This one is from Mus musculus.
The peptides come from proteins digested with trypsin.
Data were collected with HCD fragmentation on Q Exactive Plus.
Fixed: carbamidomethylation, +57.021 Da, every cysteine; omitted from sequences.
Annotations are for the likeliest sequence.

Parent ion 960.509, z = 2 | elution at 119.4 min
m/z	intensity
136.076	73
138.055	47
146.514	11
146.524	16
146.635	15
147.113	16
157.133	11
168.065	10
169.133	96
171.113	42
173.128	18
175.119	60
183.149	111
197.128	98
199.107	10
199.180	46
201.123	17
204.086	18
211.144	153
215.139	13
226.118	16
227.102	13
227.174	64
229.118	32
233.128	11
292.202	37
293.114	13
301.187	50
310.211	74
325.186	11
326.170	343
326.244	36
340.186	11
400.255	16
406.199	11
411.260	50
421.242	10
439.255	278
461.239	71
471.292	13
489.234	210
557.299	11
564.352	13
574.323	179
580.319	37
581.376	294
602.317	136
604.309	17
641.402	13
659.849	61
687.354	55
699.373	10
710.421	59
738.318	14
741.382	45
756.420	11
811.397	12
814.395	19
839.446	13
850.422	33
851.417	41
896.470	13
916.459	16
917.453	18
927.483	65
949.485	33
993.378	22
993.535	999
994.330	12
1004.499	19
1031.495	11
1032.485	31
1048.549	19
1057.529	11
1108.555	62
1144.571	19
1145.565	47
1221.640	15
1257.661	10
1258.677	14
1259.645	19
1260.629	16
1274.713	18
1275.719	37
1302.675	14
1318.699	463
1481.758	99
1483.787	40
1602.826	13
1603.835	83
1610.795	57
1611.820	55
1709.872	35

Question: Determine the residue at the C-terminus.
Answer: Residue: arginine (R).

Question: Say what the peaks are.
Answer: y9 993.54, y12 1318.70, int PVE 326.17, y5 581.38, b4 439.26, int PVEY 489.23, a5 574.32, b2 211.14, b5 602.32, a2 183.15, y13 1481.76, int PV 197.13, int PV-CO 169.13, b3 310.21, Imm-Y 136.08, b8 927.48, y10 1108.56, y12++ 659.85, y1 175.12, y6 710.42, y14 1610.80, a4 411.26, y13++ 741.38, b3-H2O 292.20, y15 1709.87, int VE 229.12, int VE-CO 201.12, y11 1221.64, y5-NH3 564.35, int EP 227.10, y8 896.47, int EY 293.11, int EP-CO 199.11, b4-H2O 421.24, b6 699.37

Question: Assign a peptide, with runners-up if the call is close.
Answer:
1) LPVEYPLDPGEEPPIVR (0.99)

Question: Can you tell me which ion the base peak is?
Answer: The signal at m/z 993.535 corresponds to y9, namely the last 9 residues (PGEEPPIVR), charge 1+.

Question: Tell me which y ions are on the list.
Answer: y1, y5, y6, y8, y9, y10, y11, y12, y13, y14 and y15.

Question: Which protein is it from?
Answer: FERM domain-containing protein 4A (Frmd4a, Q8BIE6), residues 408 to 424.